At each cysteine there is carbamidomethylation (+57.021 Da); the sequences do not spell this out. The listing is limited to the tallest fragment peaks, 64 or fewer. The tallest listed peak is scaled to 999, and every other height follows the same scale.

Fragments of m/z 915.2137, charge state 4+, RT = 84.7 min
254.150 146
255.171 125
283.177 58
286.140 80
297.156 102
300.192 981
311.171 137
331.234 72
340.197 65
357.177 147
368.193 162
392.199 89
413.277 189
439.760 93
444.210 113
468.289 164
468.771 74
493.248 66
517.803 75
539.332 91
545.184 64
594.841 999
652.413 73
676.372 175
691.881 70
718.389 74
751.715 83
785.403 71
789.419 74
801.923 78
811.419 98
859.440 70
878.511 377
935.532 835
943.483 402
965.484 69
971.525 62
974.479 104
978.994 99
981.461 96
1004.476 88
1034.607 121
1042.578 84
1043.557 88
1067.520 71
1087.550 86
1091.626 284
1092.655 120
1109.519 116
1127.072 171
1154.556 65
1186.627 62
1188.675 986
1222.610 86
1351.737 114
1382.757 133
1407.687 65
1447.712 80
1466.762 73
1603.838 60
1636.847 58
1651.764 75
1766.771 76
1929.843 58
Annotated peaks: 594.841 y12++ | 1188.675 y12 | 300.192 b3 | 935.532 y9 | 878.511 y8 | 1091.626 y11 | 413.277 b4 | 676.372 y13++ | 468.289 y4 | 357.177 internal-LQD | 254.150 internal-PGV | 311.171 internal-PGVG | 1034.607 y10 | 1351.737 y13 | 439.760 y8++ | 539.332 y5 | 1087.550 b21-H2O++ | 286.140 internal-GLD | 517.803 y10++ | 652.413 y6 | 1466.762 y14 | 331.234 y3 | 785.403 b7
Best hit: SLVLQDEDGQIQEAHSISAGLDYPGVGPELAHLAK
Est. probability: 90%
Runners-up: none found
Mods: none
Monoisotopic mass: 3656.8322 Da
Bond coverage: 14 of 34
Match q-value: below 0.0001
From protein: Tryptophan synthase beta chain (trpB, Q1CZH3)
Residues: 286-320
Species: Myxococcus xanthus

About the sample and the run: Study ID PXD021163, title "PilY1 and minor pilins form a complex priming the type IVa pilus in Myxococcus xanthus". Sample origin: Myxococcus xanthus DK 1622. Conditions of this sample: strain: DK1622 derivative. The protein sample was treated with trypsin for digestion. Recorded on Q Exactive.